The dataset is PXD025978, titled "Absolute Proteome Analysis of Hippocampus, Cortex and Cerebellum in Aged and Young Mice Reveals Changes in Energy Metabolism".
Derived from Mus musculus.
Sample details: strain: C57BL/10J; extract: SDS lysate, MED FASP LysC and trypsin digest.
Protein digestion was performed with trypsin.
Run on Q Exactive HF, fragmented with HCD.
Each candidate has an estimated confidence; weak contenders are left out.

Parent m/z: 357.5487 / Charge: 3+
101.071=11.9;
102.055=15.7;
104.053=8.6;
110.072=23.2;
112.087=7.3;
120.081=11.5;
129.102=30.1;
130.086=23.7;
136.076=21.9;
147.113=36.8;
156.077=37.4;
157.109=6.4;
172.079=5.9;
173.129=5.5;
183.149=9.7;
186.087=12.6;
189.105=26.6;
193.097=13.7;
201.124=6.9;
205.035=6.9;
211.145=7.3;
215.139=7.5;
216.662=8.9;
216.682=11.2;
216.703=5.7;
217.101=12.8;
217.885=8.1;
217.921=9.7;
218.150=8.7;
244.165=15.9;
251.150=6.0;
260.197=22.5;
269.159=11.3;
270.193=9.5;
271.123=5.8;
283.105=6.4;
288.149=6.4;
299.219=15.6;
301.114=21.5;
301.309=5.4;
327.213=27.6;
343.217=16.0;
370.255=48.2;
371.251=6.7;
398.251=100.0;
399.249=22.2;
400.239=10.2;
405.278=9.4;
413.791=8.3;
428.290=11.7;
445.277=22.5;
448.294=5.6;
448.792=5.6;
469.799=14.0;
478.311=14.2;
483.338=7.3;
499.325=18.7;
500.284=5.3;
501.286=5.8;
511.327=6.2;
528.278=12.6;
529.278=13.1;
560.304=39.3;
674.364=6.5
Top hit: RGLALDGQLK - 99%
Chemical formula: C46H83N15O14 | Share of listed intensity explained: 42% | From protein: Beta-arrestin-2 (Arrb2, Q91YI4) | Location: 287-296 | Stretches of unproven order: R1-L3, G7-Q8
Fragment annotation:
101.071=11.9 <imm. Q>;
102.055=15.7 <none>;
104.053=8.6 <none>;
110.072=23.2 <none>;
112.087=7.3 <imm. R-NH3>;
120.081=11.5 <none>;
129.102=30.1 <y1-H2O+>;
130.086=23.7 <y1-NH3+>;
136.076=21.9 <none>;
147.113=36.8 <y1+>;
156.077=37.4 <none>;
157.109=6.4 <none>;
172.079=5.9 <none>;
173.129=5.5 <none>;
183.149=9.7 <none>;
186.087=12.6 <none>;
189.105=26.6 <none>;
193.097=13.7 <none>;
201.124=6.9 <none>;
205.035=6.9 <none>;
211.145=7.3 <none>;
215.139=7.5 <none>;
216.662=8.9 <none>;
216.682=11.2 <none>;
216.703=5.7 <none>;
217.101=12.8 <none>;
217.885=8.1 <none>;
217.921=9.7 <none>;
218.150=8.7 <none>;
244.165=15.9 <none>;
251.150=6.0 <none>;
260.197=22.5 <y2+>;
269.159=11.3 <none>;
270.193=9.5 <none>;
271.123=5.8 <none>;
283.105=6.4 <none>;
288.149=6.4 <none>;
299.219=15.6 <a3+>;
301.114=21.5 <int(DGQ)>;
301.309=5.4 <none>;
327.213=27.6 <b3+>;
343.217=16.0 <none>;
370.255=48.2 <a4+>;
371.251=6.7 <none>;
398.251=100.0 <b4+>;
399.249=22.2 <none>;
400.239=10.2 <none>;
405.278=9.4 <none>;
413.791=8.3 <none>;
428.290=11.7 <none>;
445.277=22.5 <y4+>;
448.294=5.6 <none>;
448.792=5.6 <none>;
469.799=14.0 <none>;
478.311=14.2 <none>;
483.338=7.3 <none>;
499.325=18.7 <none>;
500.284=5.3 <none>;
501.286=5.8 <none>;
511.327=6.2 <none>;
528.278=12.6 <none>;
529.278=13.1 <none>;
560.304=39.3 <y5+>;
674.364=6.5 <none>